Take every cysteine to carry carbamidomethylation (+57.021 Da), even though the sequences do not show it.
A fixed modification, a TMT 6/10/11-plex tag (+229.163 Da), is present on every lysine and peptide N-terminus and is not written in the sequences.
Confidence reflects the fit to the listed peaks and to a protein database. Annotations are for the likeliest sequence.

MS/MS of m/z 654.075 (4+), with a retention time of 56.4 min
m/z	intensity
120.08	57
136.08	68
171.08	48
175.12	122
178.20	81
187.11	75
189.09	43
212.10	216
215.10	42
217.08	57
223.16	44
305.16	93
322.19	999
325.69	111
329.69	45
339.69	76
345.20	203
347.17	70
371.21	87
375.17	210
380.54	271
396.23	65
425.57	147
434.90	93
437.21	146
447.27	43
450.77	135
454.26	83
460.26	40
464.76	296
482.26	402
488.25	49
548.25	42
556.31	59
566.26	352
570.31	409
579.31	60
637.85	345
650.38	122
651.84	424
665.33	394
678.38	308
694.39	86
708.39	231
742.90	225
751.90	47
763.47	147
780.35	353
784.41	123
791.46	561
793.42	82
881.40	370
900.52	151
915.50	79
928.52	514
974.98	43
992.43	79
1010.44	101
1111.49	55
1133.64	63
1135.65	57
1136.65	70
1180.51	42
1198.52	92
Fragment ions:
175.12  y1
322.19  y2
437.21  y3
566.26  y4
665.33  y5
780.35  y6
881.40  y7
1010.44  y8
1111.49  y9
1198.52  y10
345.20  b1
482.26  b2
579.31  b3
678.38  b4
339.69  b4 2+
791.46  b5
396.23  b5 2+
928.52  b6
464.76  b6 2+
570.31  b8 2+
380.54  b8 3+
651.84  b9 2+
434.90  b9 3+
708.39  b10 2+
751.90  b11 2+
974.98  b15 2+
305.16  y2-NH3
548.25  y4-H2O
992.43  y8-H2O
1180.51  y10-H2O
742.90  b11-H2O 2+
793.42  b12-H2O 2+
454.26  a2
650.38  a4
763.47  a5
900.52  a6
171.08  int ST-H2O
187.11  int DV-CO
189.09  int ST
212.10  int PN
215.10  int DV
217.08  int TD
375.17  int PNY
447.27  int HPVI
488.25  int PNYL
120.08  imm F
136.08  imm Y
Putative IDs:
#1 DHPVIHPNYLSTETDVEDFR, 99%
Modified residues: only the fixed ones
Share of listed intensity explained: 85%
Bonds covered: 18 of 19
Species: Mus musculus
Order taken from the database: P7-N8

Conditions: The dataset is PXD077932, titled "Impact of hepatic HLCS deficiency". This sample is of Mus musculus origin. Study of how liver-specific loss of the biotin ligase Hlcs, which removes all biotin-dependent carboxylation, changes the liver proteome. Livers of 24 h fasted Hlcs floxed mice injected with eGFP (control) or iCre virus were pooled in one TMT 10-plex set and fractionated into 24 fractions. Sample conditions: run type: fraction series; material: liver; genotype: Hlcs floxed; time: 24 h fasted; tmt mix: eGFP-injected control and iCre-injected Hlcs liver knockout; fraction: 20. The protein sample was treated with trypsin for digestion. Peptides were fragmented with HCD and the spectra were recorded on Orbitrap Fusion Lumos.